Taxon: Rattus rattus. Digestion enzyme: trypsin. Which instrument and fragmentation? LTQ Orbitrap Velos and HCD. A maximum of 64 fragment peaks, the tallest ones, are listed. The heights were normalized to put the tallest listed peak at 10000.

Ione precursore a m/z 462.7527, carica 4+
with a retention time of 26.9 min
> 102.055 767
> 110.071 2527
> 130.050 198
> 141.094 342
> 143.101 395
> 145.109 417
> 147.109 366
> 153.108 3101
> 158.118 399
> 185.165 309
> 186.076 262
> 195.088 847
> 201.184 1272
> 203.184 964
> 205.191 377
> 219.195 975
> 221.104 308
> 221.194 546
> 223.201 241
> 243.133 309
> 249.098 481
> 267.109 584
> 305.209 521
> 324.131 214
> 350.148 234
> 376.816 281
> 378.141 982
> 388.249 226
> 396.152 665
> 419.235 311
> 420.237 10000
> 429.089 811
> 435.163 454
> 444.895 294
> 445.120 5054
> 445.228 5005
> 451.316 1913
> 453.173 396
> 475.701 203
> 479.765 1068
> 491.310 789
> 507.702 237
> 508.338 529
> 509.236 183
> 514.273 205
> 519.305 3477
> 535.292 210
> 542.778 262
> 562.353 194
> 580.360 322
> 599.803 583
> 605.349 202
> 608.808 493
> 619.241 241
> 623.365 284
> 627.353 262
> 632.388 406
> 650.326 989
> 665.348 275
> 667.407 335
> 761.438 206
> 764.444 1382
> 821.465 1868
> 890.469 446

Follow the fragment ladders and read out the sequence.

Precursor m/z 462.7527 at 4+ works out to 1846.982 Da neutral mass.

y series, read from the C-terminus, beginning at water plus a proton (19.018):
y1 451.316: +432.298 = K(+304.21)
y2 580.360: +129.044 = E
y4 764.444: +184.084 = maybe P + S; order not shown
y5 821.465: +57.021 = G
What is left from the last y ion to MH+: 1026.52 = a stretch of undetermined residues

b series | from N-terminus | start H+ (1.007):
b1 420.237: +419.230 = D with the terminal +304.21
b2 519.305: +99.068 = V
b3 632.388: +113.083 = L/I
b4 761.438: +129.050 = E
b5 890.469: +129.031 = E

Between the cleavages of b 890.469 and y 821.465, by the precursor mass: 137.06 = H

The steps fix [iTRAQ8plex]-DVLEEHG[gap 184.084]EK[iTRAQ8plex], where a mass stands for residues that they leave open. I and L are not distinguished.

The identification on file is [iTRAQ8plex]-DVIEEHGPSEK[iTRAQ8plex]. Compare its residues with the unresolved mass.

184.084 Da is PS, whose residues add up to 184.085.
The whole peptide comes to 1846.989 Da, against 1846.982 measured.

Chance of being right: 99%
Annotation:
Imm-E 102.06
Imm-H 110.07
internal HG 195.09
internal IE 243.13
internal EH-H2O 249.10
internal EH 267.11
tag ion 305.21
internal EHG 324.13
internal EEH-H2O 378.14
internal EEH 396.15
b1 420.24
y1 451.32
internal EEHG 453.17
y6 2+ 479.77
a2 491.31
internal IEEH 509.24
b6 2+ 514.27
b2 519.31
b7 2+ 542.78
y2-H2O 562.35
y2 580.36
y8-H2O 2+ 599.80
y8 2+ 608.81
b3 632.39
y9 2+ 665.35
b4 761.44
y4 764.44
y5 821.47
b5 890.47